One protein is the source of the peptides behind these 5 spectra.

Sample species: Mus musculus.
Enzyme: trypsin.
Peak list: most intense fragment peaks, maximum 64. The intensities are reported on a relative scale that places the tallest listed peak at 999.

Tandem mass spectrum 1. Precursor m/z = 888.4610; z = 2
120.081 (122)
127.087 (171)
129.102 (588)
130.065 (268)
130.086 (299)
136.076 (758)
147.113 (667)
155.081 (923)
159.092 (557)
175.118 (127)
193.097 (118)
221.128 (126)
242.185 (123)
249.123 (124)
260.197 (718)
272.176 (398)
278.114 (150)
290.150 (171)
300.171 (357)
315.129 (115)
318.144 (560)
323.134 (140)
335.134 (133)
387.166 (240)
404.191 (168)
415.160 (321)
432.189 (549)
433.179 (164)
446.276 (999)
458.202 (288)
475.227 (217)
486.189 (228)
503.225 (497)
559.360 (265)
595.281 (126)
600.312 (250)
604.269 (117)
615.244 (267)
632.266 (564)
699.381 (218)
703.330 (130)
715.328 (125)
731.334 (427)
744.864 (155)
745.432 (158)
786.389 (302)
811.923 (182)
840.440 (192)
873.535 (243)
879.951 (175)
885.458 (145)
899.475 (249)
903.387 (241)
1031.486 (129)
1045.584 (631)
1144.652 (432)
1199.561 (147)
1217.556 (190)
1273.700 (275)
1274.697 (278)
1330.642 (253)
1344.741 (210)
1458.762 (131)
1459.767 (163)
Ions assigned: y3 446.28, b2 155.08, imm. Y 136.08, y2 260.20, y1 147.11, y8 1045.58, y1-H2O 129.10, b6 632.27, b3 318.14, imm. W 159.09, b4 432.19, b5 503.23, y9 1144.65, b7 731.33, int WI-CO 272.18, int WI 300.17, b4-NH3 415.16, y1-NH3 130.09, y10 13C 1274.70, y10 1273.70, b6-NH3 615.24, y4 559.36, b12 1330.64, y6 873.54, b9 903.39, a5 475.23, y11 1344.74, b11 1217.56, prec-NH3²⁺ 879.95, a3 290.15, a2 127.09, a4 404.19, y12 13C 1459.77, y5 745.43, int YN 278.11, int GYN 335.13, y12 1458.76, b10 1031.49, y2-H2O 242.19, a6 604.27, int NAE 315.13
Candidates:
1. PGYNAEVGDKWIWLK (confidence 99%)

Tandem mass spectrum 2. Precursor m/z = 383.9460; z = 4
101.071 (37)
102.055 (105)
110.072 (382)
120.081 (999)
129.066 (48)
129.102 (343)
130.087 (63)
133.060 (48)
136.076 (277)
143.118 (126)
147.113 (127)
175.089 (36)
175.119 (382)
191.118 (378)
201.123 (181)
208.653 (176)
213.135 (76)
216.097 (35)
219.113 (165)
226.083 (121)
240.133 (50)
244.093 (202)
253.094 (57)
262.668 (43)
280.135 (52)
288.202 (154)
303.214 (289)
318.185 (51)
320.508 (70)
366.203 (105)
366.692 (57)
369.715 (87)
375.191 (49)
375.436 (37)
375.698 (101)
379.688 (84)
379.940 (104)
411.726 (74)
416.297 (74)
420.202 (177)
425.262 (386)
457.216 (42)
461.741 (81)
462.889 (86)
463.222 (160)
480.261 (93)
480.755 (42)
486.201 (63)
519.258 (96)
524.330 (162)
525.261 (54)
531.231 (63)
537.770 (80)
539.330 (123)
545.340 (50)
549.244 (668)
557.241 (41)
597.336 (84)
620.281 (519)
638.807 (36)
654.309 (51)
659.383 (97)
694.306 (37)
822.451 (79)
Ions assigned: b2-H2O²⁺ 120.08, imm. H 110.07, y1 175.12, y2 303.21, imm. Y 136.08, y3²⁺ 208.65, imm. E 102.06, prec-NH3⁴⁺ 13C 379.94, y5 659.38, y7²⁺ 480.26, prec-NH3⁴⁺ 379.69, y8²⁺ 537.77, y6 822.45, y3 416.30, y6²⁺ 411.73, y7³⁺ 320.51, b8-NH3²⁺ 486.20, b2-NH3 240.13, y4 545.34, b5-NH3 557.24, imm. Q 101.07, y10²⁺ 638.81
Candidates:
1. KQCVDHYNEIKR (confidence 99%)

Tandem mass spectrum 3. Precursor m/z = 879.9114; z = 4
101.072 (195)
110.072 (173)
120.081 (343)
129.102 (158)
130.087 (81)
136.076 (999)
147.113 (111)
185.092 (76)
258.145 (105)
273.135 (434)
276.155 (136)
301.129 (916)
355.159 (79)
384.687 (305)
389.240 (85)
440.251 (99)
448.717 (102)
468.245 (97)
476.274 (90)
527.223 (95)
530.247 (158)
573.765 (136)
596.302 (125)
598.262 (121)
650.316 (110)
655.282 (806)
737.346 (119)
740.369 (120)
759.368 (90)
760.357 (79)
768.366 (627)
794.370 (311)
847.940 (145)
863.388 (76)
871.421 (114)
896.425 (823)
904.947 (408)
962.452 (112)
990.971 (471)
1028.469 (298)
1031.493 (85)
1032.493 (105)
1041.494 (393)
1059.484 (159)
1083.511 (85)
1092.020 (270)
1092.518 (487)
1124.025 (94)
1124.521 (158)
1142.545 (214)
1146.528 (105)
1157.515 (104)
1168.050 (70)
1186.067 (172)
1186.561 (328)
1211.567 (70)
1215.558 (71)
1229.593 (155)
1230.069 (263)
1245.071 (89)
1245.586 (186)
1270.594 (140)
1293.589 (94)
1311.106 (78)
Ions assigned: imm. Y 136.08, b2 301.13, b8 896.43, b6 655.28, b7 768.37, y20²⁺ 13C 1092.52, y18²⁺ 990.97, a2 273.14, y16²⁺ 904.95, y19²⁺ 1041.49, imm. F 120.08, y22²⁺ 13C 1186.56, y7 794.37, b7²⁺ 384.69, y9 1028.47, y20²⁺ 1092.02, y21²⁺ 1142.55, imm. Q 101.07, imm. H 110.07, y22²⁺ 1186.07, b9 1059.48, y1-H2O 129.10, b9²⁺ 530.25, b21²⁺ 13C 1124.52, y11 1270.59, y2 276.16, b10²⁺ 573.77, int PEAGIQ 596.30, b5 598.26, a7 740.37, y6 737.35, y17²⁺ 962.45, y1 147.11, y5 650.32, y19-H2O²⁺ 1032.49, y2-H2O 258.15, b10 1146.53, y10 1157.52, b8²⁺ 448.72, int PEAGI 468.25, b4 527.22, b21²⁺ 1124.03, y4 476.27, b23²⁺ 1245.07, y20-NH3²⁺ 1083.51, y3 389.24, a9 1031.49, y1-NH3 130.09, int PEAG 355.16, y24²⁺ 1311.11, y8-H2O 863.39
Candidates:
1. HYPEAGIQYSSTTTGDGRPLDIEFSGSC[Propionamide]SLEK (confidence 90%)

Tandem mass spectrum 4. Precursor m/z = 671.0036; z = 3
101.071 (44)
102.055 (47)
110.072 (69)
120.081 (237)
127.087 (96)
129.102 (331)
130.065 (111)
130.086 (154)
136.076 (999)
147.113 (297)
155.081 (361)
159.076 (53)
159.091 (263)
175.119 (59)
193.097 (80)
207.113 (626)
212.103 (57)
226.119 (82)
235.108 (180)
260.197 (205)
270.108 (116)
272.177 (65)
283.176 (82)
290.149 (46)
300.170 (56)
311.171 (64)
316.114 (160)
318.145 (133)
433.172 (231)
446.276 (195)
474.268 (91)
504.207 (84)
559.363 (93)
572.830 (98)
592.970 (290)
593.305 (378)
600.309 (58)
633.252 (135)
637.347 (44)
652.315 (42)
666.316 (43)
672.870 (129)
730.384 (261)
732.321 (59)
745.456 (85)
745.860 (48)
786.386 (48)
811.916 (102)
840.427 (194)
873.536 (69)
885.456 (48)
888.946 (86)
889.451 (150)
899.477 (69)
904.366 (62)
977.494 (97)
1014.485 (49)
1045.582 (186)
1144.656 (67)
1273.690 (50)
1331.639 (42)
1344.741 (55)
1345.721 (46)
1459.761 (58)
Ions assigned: imm. Y 136.08, a2 207.11, y15³⁺ 13C 593.31, int PG 155.08, y1-H2O 129.10, y1 147.11, y15³⁺ 592.97, imm. W 159.09, y12²⁺ 730.38, int PGYN[Deamidated] 433.17, y2 260.20, y3 446.28, y14²⁺ 840.43, y8 1045.58, b2 235.11, int N[Deamidated]AE 316.11, y1-NH3 130.09, y15²⁺ 13C 889.45, int PGYN[Deamidated]AE 633.25, int PGY 318.15, y11²⁺ 672.87, y13²⁺ 811.92, y9²⁺ 572.83, int PG-CO 127.09, y4 559.36, y15²⁺ 888.95, int PGYN[Deamidated]A 504.21, int APG 226.12, y6 873.54, y9 1144.66, int WI-CO 272.18, y12 1459.76, int WI 300.17, y11 1344.74, y10 1273.69, imm. E 102.06, y10²⁺ 637.35
Candidates:
1. YAPGYN[Deamidated]AEVGDKWIWLK (confidence 99%)

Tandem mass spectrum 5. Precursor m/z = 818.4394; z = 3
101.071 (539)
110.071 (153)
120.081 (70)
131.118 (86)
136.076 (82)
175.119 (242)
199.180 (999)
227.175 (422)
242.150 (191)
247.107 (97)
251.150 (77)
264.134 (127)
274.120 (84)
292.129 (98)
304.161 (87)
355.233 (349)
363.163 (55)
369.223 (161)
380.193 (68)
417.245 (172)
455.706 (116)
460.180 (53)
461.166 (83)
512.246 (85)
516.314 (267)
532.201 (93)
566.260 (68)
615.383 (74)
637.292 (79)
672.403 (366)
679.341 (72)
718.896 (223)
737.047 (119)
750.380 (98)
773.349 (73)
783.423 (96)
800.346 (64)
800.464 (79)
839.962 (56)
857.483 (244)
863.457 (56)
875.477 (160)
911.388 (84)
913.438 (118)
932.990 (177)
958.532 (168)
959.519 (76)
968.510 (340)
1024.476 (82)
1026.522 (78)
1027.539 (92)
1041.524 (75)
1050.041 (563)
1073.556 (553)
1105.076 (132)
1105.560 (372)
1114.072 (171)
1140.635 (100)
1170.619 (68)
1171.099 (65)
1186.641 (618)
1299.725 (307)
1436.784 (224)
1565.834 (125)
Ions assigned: a2 199.18, y11 1186.64, y19²⁺ 1050.04, y10 1073.56, imm. Q 101.07, b2 227.18, y20-NH3²⁺ 1105.56, y6 672.40, b3 355.23, y18²⁺ 968.51, y12 1299.73, y4 516.31, y8 857.48, y1 175.12, y13 1436.78, y13²⁺ 718.90, int LQ 242.15, y17²⁺ 932.99, y3 417.25, y20²⁺ 1114.07, y9 958.53, y16²⁺ 875.48, imm. H 110.07, int QY-CO 264.13, y14 1565.83, int QY 292.13, y14²⁺ 783.42, y2 304.16, imm. Y 136.08, y7 800.46, int HL 251.15, y19-NH3²⁺ 1041.52, y5 615.38, y21²⁺ 1170.62, int LEH 380.19, y15²⁺ 839.96, int QYA 363.16
Candidates:
1. LLQYADALEHLLS[Formyl]TGQGVVLER (confidence 90%)

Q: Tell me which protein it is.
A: NADH dehydrogenase [ubiquinone] 1 alpha subcomplex subunit 10, mitochondrial (Ndufa10, Q99LC3).

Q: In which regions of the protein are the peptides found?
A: HYPEAGIQYSSTTTGDGRPLDIEFSGSCSLEK (85-116), LLQYADALEHLLSTGQGVVLER (140-161), KQCVDHYNEIKR (181-192), YAPGYNAEVGDKWIWLK (339-355), PGYNAEVGDKWIWLK (341-355).

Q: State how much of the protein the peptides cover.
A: 83 out of 355 residues (23%).